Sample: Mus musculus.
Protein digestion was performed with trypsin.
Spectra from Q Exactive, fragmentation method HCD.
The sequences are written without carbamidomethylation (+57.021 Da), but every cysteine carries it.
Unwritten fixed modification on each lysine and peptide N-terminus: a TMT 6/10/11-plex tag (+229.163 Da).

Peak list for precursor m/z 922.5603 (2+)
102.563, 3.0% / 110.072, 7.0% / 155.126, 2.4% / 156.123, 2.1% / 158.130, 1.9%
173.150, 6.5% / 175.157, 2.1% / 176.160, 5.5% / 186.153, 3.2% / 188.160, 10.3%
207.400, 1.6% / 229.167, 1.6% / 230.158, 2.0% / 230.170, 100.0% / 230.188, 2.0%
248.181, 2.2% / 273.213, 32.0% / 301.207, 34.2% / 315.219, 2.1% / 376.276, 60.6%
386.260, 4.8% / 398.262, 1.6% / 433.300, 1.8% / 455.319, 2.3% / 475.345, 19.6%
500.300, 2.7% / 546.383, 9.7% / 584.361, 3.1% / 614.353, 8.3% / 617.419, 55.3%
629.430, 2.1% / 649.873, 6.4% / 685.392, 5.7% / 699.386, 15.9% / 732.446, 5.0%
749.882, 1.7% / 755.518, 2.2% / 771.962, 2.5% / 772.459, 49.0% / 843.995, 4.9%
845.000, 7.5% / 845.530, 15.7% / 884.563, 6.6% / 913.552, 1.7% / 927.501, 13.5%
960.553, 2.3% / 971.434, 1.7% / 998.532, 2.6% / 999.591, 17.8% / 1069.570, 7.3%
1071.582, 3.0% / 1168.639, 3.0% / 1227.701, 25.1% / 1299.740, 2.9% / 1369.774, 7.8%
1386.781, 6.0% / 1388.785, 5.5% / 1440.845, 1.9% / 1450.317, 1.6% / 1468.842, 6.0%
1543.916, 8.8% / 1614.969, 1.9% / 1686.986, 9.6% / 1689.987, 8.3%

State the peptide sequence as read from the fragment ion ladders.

The neutral mass of the precursor (m/z 922.5603, 2+) is 1843.106 Da.

y ions read from the C-terminal end; the starting point is water plus a proton (19.018):
y1 376.276: +357.258 = K(+229.16)
y2 475.345: +99.069 = V
y3 546.383: +71.038 = A
y4 617.419: +71.036 = A
y5 732.446: +115.027 = D
y6 845.530: +113.084 = L/I
y7 960.553: +115.023 = D
y? 1543.916: +583.363 = a gap (residues unknown)
Remaining mass between the last y ion and MH+: 300.20 = A with the terminal +229.16

Start at 1.007 (a proton) and follow the b series from the N-terminus:
b1 301.207: +300.200 = A with the terminal +229.16
b2 398.262: +97.055 = P
b3 755.518: +357.256 = K(+229.16)
b4 884.563: +129.045 = E
b5 999.591: +115.028 = D
b7 1227.701: +228.110 = tentatively D + L/I, or E + V, or M + P, order unknown
b9 1369.774: +142.073 = a gap consistent with A + A
b10 1468.842: +99.068 = V
MH+ - H2O - last b ion: 357.26 = K(+229.16)

The matched peptide is APKEDIDAAVK, calculated mass 1843.102 Da. Telling L from I takes more than these masses.

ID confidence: confident, 99%
Marked peaks: 230.170 is cleaved tag; 273.213 is a1; 301.207 is b1; 376.276 is y1; 398.262 is b2; 455.319 is internal-PK; 475.345 is y2; 500.300 is b5(2+); 546.383 is y3; 584.361 is internal-PKE; 614.353 is b7(2+); 617.419 is y4; 649.873 is b8(2+); 685.392 is b9(2+); 699.386 is internal-PKED; 732.446 is y5; 755.518 is b3; 772.459 is y10(2+); 845.530 is y6; 884.563 is b4; 913.552 is p-18(2+); 927.501 is internal-PKEDID; 960.553 is y7; 999.591 is b5; 1071.582 is y8-18; 1227.701 is b7; 1369.774 is b9; 1440.845 is a10; 1468.842 is b10; 1543.916 is y10